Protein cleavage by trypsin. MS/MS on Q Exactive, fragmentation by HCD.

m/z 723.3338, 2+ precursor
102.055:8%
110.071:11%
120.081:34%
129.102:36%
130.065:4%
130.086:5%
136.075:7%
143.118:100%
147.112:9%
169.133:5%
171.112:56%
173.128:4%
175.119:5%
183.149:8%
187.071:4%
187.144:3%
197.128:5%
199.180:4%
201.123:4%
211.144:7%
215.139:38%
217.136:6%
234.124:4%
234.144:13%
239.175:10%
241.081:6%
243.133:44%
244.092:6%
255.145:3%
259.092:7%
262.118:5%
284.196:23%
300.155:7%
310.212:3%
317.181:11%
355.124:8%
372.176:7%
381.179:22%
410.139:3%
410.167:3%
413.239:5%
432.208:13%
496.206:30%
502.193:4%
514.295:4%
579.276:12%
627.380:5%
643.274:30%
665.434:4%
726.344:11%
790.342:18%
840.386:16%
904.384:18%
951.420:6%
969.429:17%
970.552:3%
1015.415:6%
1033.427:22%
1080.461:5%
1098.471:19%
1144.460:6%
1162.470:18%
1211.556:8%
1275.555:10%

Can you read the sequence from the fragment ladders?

The precursor ion (m/z 723.3338, charge 2+) has a neutral mass of 1444.653 Da.

The y ladder begins at 19.018 (water plus a proton) and is read from the C-terminus:
y1 147.112: +128.094 = K
y2 234.144: +87.032 = S
y3 381.179: +147.035 = M(+15.99)
y4 496.206: +115.027 = D
y5 643.274: +147.068 = F
y6 790.342: +147.068 = F
y7 904.384: +114.042 = N
y8 1033.427: +129.043 = E
y9 1162.470: +129.043 = E
y10 1275.555: +113.085 = L/I
How far from the last y ion to MH+? 170.11 = a mass that would fit A + V, or G + L/I

Stepping through the b ions from the N-terminus, beginning from a proton (1.007):
b2 171.112: +170.105 = a mass that would fit A + V, or G + L/I
b3 284.196: +113.084 = L/I
b4 413.239: +129.043 = E

Reading, N- to C-terminus: [gap 170.105]LEENFFDM(ox)SK (unresolved stretches are given as masses). Mass does not tell L from I, so L stands for either.

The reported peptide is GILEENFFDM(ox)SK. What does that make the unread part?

The gap of 170.105 is GI, calculated 170.106.
Peptide mass: 1444.654 Da (calculated).

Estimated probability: 0.99
Fragment matches: E immonium (102.06) | F immonium (120.08) | y(1)-H2O (129.10) | y(1)-NH3 (130.09) | a(2) (143.12) | y(1) (147.11) | b(2) (171.11) | internal-LE-CO (215.14) | internal-NF-CO (234.12) | y(2) (234.14) | internal-EE-H2O (241.08) | internal-LE (243.13) | internal-EN (244.09) | internal-EE (259.09) | internal-NF (262.12) | b(3) (284.20) | y(3)-CH4SO (317.18) | internal-LEE (372.18) | y(3) (381.18) | internal-FDM(ox) (410.14) | internal-FFD (410.17) | b(4) (413.24) | y(4)-CH4SO (432.21) | y(4) (496.21) | y(5)-CH4SO (579.28) | y(5) (643.27) | y(6)-CH4SO (726.34) | y(6) (790.34) | y(7)-CH4SO (840.39) | y(7) (904.38) | y(8)-CH4SO (969.43) | y(8)-H2O (1015.42) | y(8) (1033.43) | y(9)-CH4SO (1098.47) | y(9)-H2O (1144.46) | y(9) (1162.47) | y(10)-CH4SO (1211.56) | y(10) (1275.56)